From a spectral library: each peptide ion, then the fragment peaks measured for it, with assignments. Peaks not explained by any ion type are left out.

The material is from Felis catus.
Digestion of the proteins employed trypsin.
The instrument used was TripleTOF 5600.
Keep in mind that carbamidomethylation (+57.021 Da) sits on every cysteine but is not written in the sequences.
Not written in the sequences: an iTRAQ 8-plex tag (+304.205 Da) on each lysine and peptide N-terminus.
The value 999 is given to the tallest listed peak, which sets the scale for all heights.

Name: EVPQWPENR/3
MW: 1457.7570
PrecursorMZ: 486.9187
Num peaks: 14
159.091 678 imm W
175.119 225 y1
272.137 88 y2-NH3
289.160 245 y2
305.208 78 cleaved tag
341.142 53 PEN internal
406.260 85 a1
418.204 90 y3
434.251 999 b1
498.226 97 y4-NH3
515.261 441 y4
533.318 272 b2
701.330 117 y5
829.387 56 y6
Probability correct: 0.99